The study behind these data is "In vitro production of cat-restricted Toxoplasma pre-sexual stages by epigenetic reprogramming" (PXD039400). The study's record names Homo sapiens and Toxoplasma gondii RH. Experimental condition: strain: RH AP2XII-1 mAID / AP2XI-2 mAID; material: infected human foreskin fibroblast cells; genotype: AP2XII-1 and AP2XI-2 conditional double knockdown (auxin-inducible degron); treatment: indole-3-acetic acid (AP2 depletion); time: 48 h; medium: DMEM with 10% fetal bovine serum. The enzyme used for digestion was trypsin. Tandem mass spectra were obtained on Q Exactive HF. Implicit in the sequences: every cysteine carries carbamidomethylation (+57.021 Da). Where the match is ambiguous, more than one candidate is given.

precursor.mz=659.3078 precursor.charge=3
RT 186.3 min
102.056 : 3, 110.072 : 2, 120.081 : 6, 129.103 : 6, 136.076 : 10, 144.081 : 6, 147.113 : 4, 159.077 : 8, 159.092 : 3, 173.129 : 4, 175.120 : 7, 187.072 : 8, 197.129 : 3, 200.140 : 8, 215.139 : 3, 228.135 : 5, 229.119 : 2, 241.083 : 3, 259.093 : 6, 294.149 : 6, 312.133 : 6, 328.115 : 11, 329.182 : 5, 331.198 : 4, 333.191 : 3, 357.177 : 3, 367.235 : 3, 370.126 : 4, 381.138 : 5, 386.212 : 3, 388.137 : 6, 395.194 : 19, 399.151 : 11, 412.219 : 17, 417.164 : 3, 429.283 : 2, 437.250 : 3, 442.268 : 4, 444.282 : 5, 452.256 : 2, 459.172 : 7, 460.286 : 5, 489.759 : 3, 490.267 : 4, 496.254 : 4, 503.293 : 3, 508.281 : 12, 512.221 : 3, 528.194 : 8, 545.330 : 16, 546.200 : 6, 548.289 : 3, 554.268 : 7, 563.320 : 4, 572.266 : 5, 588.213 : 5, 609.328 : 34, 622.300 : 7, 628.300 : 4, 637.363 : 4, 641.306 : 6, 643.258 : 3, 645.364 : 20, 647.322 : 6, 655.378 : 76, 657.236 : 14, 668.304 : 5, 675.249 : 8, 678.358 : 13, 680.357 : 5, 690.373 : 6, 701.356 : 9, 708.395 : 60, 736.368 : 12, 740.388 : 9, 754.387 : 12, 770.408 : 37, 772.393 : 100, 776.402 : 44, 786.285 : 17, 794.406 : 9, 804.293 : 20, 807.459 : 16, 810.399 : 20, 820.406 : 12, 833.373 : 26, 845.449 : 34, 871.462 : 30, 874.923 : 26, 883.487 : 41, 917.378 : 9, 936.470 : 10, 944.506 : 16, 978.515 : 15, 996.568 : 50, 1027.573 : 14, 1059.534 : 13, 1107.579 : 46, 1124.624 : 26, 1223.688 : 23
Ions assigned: 147.113 y1 +K, 294.149 y2 +M(+15.99), 395.194 y3 +T, 508.281 y4 +L, 609.328 y5 +T, 772.393 y6 +Y, 871.462 y7 +V, 1059.534 y9 +ST, 417.164 b4, 546.200 b5 +E, 675.249 b6 +E, 804.293 b7 +E, 917.378 b8 +L, 129.103 y1-H2O, 331.198 y3-CH4SO, 444.282 y4-CH4SO, 490.267 y4-H2O, 545.330 y5-CH4SO, 708.395 y6-CH4SO, 754.387 y6-H2O, 807.459 y7-CH4SO, 328.115 b3-H2O, 399.151 b4-H2O, 528.194 b5-H2O, 657.236 b6-H2O, 786.285 b7-H2O, 102.056 a1, 370.126 internal-EEE-H2O, 388.137 internal-EEE, 459.172 internal-EAEE, 136.076 immonium Y
Putative IDs: {"ESEAEEELSTVYTLTM(+15.99)K": "98%"}
Share of listed intensity explained: 37% | Cleavages seen: 12 of 16 | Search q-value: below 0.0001 | Precursor neutral mass: 1974.902 Da | Stretches of unproven order: E1-A4, S9-T10